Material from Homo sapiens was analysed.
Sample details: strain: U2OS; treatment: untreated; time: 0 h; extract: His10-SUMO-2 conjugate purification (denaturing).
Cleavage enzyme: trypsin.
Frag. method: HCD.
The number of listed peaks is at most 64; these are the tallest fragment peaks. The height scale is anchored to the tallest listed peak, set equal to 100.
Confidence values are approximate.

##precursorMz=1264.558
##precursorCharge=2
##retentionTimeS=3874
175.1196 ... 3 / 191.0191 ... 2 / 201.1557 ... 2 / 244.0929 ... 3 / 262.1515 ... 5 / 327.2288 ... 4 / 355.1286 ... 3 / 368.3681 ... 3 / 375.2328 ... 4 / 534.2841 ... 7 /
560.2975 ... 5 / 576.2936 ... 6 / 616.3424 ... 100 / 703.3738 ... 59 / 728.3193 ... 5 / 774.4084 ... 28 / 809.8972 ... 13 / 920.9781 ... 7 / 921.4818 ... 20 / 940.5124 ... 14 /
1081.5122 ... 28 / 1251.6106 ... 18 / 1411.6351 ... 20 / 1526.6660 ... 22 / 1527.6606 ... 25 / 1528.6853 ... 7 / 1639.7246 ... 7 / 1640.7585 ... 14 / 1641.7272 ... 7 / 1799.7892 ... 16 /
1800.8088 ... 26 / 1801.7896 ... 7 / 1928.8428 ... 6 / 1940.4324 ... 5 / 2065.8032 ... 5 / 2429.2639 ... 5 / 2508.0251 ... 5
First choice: VEDGAQQC[+57.0215]LDC[+57.0215]GLC[+57.0215]FASPGSLSR at M+1 (confidence 90%)
Elemental formula: C102H163N31O38S3
Calculated mass: 2526.0937 Da
Bonds covered: 14 of 22
Organism: Homo sapiens
Observed mass: 2527.101 Da (M+1 peak)
Stretches of unproven order: V1-Q7, G12-L13, P18-G19
Matched peaks:
| m/z | ion |
|---|---|
| 616.3424 | y6 |
| 703.3738 | y7 |
| 1081.5122 | y10 |
| 774.4084 | y8 |
| 1527.6606 | y14 isotope |
| 1526.6660 | y14 |
| 1411.6351 | y13 |
| 921.4818 | y9 |
| 1251.6106 | y12 |
| 1799.7892 | y16 |
| 1639.7246 | y15 |
| 2065.8032 | b19 |
| 262.1515 | y2 |
| 728.3193 | b7 |
| 375.2328 | y3 |
| 175.1196 | y1 |
| 244.0929 | internal DGA |